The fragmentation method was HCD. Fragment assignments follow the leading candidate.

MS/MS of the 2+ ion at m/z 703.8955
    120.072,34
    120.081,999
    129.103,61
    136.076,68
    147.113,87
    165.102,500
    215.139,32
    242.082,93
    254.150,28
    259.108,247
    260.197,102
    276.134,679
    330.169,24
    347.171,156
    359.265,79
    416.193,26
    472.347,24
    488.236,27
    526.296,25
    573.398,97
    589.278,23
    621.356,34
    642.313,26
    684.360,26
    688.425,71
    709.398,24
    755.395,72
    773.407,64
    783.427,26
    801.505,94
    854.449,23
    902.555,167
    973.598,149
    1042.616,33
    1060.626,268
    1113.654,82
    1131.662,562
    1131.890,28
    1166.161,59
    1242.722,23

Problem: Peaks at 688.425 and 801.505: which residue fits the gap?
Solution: A residue mass of 113.084, that of leucine or isoleucine (L/I), matches the observed gap of 113.080.

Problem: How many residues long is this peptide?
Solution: 13 residues in total.

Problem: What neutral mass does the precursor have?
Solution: Evaluating 2 × (m/z − 1.00728) gives 1405.776 Da.

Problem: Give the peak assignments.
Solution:
147.113 y1
260.197 y2
359.265 y3
472.347 y4
573.398 y5
688.425 y6
801.505 y7
902.555 y8
973.598 y9
1060.626 y10
1131.662 y11
276.134 b2
347.171 b3
129.103 y1-18
1042.616 y10-18
1113.654 y11-18
621.356 y12-18^2
259.108 b2-17
416.193 b4-18
215.139 internal-TL
330.169 internal-TLD
120.081 Imm-F

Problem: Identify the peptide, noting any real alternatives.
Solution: FQASATLDTLVLK (confidence 99%)

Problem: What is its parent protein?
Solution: Leucine-rich alpha-2-glycoprotein (LRG1, P02750), residues 136 to 148.

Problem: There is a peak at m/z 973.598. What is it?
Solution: m/z 973.598, ion y9, the last 9 residues (ATLDTLVLK), charge 1+.

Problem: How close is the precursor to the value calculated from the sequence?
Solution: The calculated m/z equals 703.8981; accordingly, the error equals -3.7 ppm.

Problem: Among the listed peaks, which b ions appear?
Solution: b2 and b3.